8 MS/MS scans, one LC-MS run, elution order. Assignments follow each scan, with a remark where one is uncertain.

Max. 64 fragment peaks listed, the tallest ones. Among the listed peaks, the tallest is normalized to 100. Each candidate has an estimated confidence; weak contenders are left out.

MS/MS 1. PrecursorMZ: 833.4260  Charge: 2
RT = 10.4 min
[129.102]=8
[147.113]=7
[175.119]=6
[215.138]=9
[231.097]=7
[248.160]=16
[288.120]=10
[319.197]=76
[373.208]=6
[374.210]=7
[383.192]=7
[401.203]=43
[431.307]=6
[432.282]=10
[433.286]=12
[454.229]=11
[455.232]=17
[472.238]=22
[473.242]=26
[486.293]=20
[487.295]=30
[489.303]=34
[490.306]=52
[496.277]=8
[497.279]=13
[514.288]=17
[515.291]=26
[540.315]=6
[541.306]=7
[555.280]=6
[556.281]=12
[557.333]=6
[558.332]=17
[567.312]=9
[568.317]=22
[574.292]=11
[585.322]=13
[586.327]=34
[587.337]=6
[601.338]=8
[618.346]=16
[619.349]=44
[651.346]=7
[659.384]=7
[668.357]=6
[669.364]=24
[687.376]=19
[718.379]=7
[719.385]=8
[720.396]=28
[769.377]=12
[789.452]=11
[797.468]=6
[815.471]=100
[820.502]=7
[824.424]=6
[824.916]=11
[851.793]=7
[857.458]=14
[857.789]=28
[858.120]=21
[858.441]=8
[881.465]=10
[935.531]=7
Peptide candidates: {"TEEDQKDFLEKRK": 0.90}
Explained peaks:
y1-H2O	129.102
y1	147.113
b2	231.097
y3	431.307
y9-H2O++	587.337
y11++	718.379
y6	820.502
p-H2O++	824.424
p-NH3++	824.916
y7	935.531

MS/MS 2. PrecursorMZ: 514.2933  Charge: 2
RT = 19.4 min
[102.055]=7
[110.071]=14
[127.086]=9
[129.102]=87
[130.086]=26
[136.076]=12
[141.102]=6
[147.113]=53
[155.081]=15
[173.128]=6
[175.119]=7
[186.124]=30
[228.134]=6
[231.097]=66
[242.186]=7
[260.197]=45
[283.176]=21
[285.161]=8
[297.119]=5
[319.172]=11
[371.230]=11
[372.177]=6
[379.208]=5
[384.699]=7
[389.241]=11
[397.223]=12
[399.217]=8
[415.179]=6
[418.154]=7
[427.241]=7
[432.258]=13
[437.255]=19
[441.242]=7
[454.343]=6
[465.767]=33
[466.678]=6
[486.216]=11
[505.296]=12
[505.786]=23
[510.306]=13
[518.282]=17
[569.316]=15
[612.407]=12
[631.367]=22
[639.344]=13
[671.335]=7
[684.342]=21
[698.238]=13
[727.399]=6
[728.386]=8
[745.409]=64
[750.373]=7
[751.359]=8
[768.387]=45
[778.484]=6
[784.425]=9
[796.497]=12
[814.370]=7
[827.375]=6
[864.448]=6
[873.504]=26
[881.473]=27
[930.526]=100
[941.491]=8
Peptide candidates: {"KGPCRIPEK": 0.65}
Explained peaks:
E immonium	102.055
y1-H2O	129.102
y1-NH3	130.086
y1	147.113
b2	186.124
b3	283.176
b8++	441.242
p-NH3++	505.786
y6-H2O	727.399
y6-NH3	728.386
y6	745.409
b8-NH3	864.448
b8	881.473

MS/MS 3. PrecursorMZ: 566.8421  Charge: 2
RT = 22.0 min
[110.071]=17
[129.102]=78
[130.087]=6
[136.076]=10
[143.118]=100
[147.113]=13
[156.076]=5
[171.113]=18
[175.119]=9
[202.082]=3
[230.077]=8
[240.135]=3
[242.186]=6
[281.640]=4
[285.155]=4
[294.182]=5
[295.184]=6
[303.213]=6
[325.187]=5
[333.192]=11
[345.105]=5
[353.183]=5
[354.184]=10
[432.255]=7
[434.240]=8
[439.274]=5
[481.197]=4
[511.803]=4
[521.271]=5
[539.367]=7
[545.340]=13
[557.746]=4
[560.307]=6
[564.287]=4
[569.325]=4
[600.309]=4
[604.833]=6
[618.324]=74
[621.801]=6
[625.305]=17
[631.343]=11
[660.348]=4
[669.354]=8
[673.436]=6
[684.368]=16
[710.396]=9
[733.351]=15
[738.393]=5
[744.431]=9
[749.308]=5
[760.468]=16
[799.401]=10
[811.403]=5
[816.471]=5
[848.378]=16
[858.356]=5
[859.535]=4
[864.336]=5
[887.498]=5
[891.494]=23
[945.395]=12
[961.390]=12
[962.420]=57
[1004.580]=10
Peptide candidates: {"KLFLAGADAVK": 0.90}
Explained peaks:
y1-H2O	129.102
y1-NH3	130.087
y1	147.113
b2	242.186
y6	560.307
y7	631.343
y8	744.431
b8	816.471
b9	887.498
y9	891.494
y10	1004.580
Likely interfering peptide: GINDDPSTWK/2 at m/z 566.77, with b2 171.113, b3 285.155, y2 333.192, y3 434.240, y4 521.271, y5 618.324, y6 733.351, y7 848.378, y8 962.420

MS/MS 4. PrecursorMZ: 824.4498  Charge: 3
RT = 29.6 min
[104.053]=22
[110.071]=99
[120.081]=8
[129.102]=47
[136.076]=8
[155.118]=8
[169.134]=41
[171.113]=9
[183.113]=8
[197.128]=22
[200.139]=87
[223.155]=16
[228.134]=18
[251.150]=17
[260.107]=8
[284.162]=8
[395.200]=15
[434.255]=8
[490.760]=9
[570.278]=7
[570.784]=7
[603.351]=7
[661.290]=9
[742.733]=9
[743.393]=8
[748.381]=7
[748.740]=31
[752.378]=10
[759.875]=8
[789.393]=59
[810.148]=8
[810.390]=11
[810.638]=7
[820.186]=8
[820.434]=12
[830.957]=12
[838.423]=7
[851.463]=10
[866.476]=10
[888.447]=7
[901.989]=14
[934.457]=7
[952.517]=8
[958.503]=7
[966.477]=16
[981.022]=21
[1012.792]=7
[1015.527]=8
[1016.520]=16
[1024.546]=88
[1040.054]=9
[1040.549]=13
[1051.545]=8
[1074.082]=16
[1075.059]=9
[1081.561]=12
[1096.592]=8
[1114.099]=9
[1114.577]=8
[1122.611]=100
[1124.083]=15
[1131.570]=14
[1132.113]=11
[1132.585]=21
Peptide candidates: {"NIPVSGTAAPNREITVTFGNTALK": 0.90}
Explained peaks:
F immonium	120.081
y1-H2O	129.102
a2	200.139
b2	228.134
PVS internal	284.162
y6	603.351
y22+++	748.740
y15++	830.957
y8	851.463
y16++	866.476
y17++	901.989
y18++	952.517
y19++	981.022
y20-H2O++	1015.527
y20++	1024.546
y21++	1074.082
y22-NH3++	1114.099
y22++	1122.611

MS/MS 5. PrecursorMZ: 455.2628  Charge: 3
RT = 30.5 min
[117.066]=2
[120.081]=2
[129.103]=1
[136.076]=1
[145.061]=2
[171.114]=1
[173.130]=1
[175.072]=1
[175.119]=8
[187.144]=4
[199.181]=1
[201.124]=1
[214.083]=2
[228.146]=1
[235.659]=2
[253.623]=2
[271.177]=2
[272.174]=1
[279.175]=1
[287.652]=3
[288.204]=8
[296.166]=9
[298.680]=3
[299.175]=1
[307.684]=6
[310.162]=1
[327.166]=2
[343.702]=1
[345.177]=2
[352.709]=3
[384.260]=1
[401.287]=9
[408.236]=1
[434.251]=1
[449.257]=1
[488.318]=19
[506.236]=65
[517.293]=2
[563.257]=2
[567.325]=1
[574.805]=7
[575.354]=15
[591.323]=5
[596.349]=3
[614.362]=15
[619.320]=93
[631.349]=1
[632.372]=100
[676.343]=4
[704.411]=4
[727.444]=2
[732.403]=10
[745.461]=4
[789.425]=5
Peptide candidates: {"ARYDLIGSSLLR": 0.99}
Explained peaks:
GS-CO internal	117.066
Y immonium	136.076
GS internal	145.061
IG internal	171.114
SL-CO internal	173.130
SS internal	175.072
y1	175.119
SL internal	201.124
b2	228.146
y4-H2O++	235.659
b4++	253.623
y2-NH3	271.177
y5-H2O++	279.175
y2	288.204
y6-H2O++	307.684
b5++	310.162
IGSS internal	345.177
y3-NH3	384.260
y3	401.287
p-H2O+++	449.257
y4	488.318
b4	506.236
y5	575.354
a5	591.323
y6-H2O	614.362
b5	619.320
y6	632.372
a6	704.411
y7-H2O	727.444
b6	732.403
y7	745.461
b7	789.425

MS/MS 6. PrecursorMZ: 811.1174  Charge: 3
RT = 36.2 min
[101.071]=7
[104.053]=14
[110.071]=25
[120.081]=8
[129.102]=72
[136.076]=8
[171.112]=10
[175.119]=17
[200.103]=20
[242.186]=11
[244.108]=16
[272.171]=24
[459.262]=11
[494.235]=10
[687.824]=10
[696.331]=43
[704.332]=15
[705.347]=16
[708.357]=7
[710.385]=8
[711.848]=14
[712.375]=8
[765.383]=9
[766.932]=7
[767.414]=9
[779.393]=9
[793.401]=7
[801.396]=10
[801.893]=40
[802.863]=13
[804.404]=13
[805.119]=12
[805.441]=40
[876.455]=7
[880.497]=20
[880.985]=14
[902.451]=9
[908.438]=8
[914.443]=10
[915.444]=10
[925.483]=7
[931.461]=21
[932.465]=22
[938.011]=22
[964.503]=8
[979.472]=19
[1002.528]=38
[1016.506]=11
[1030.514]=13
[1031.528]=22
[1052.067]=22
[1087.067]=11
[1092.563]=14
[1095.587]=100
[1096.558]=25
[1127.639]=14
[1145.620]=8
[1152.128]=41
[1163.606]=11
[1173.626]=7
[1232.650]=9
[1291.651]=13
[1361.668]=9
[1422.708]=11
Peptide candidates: {"KLSVEDNLLAILQTRKDMTSR": 0.99}
Explained peaks:
Q immonium	101.071
M immonium	104.053
y1	175.119
b2	242.186
y4	494.235
y12++	710.385
y13++	766.932
p-H2O+++	805.119
p-NH3+++	805.441
y15++	880.497
y16++	938.011
y17++	1002.528
y18++	1052.067
y19-NH3++	1087.067
y19++	1095.587
y20++	1152.128

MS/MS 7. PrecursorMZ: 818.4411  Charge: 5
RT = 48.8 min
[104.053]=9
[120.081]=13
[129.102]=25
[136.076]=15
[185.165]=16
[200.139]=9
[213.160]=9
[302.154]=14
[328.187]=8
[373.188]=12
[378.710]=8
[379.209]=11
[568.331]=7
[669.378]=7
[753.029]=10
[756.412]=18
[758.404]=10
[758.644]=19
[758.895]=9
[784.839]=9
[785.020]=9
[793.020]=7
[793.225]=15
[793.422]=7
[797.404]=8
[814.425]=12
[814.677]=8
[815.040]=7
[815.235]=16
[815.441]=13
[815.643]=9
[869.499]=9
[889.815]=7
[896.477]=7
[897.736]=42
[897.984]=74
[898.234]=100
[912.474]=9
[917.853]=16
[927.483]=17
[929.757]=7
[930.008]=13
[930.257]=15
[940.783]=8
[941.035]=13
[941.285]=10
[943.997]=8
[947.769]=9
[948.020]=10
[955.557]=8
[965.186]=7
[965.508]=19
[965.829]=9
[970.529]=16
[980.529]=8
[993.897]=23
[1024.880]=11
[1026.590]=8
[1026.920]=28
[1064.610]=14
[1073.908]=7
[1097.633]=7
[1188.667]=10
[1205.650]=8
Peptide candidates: {"GLMAKPSGEIIERPITANFREGLSVLEYFISTHGARK": 0.90}
Explained peaks:
M immonium	104.053
F immonium	120.081
y1-H2O	129.102
Y immonium	136.076
b3	302.154
b4	373.188
y7++	378.710
y5	568.331
y6	669.378
y7	756.412
p-NH3^5	815.040
p-NH3^5 13C	815.235
p-NH3^5 13C2	815.441
p-NH3^5 13C3	815.643
y8	869.499
b25+++	889.815
b27+++	970.529
b28+++	1024.880
b29+++	1073.908

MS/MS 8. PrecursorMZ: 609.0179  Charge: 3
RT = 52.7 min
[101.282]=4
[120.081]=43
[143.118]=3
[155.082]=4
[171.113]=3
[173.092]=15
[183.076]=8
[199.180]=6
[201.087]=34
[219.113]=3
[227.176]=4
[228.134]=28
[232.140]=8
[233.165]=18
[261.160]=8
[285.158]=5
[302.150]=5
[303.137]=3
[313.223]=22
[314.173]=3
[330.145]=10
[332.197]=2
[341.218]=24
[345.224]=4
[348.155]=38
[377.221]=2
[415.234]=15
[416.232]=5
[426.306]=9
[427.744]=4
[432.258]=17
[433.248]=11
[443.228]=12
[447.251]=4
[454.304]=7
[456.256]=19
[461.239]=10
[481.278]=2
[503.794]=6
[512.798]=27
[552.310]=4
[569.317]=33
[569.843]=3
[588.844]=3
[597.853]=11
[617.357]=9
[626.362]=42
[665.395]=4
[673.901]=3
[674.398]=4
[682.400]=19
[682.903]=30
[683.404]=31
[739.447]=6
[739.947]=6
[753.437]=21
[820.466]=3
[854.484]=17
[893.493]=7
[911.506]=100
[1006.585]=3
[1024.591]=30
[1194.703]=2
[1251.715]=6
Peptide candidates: {"EAFILGGLIGTAIHSIGR": 0.99}
Explained peaks:
F immonium	120.081
LG-CO internal	143.118
LG internal	171.113
a2	173.092
b2-H2O	183.076
IL-CO internal	199.180
b2	201.087
AF internal	219.113
IL internal	227.176
LGG internal	228.134
y2	232.140
FI-CO internal	233.165
FI internal	261.160
y5++	285.158
b3-H2O	330.145
AFI internal	332.197
ILGG internal	341.218
y3	345.224
b3	348.155
y7++	377.221
y4-NH3	415.234
y8++	427.744
y4	432.258
b4-H2O	443.228
y9-H2O++	447.251
y9++	456.256
b4	461.239
y10-H2O++	503.794
y10++	512.798
y5	569.317
y12-H2O++	588.844
y12++	597.853
y13-H2O++	617.357
y13++	626.362
y14-H2O++	673.901
y14-H2O++ 13C	674.398
y6	682.400
y14++	682.903
y14++ 13C	683.404
y15++	739.447
y15++ 13C	739.947
y7	753.437
y8	854.484
y9-H2O	893.493
y9	911.506
y10-H2O	1006.585
y10	1024.591
y12	1194.703
y13	1251.715

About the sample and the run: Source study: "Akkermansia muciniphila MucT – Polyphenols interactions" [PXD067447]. Taxonomy: Akkermansia muciniphila ATCC BAA-835. Experimental condition: strain: MucT (ATCC BAA-835); material: cells; medium: basal medium; treatment: vehicle control; time: 12 h. The digestion used trypsin. Recorded with HCD fragmentation (instrument: Orbitrap Exploris 480).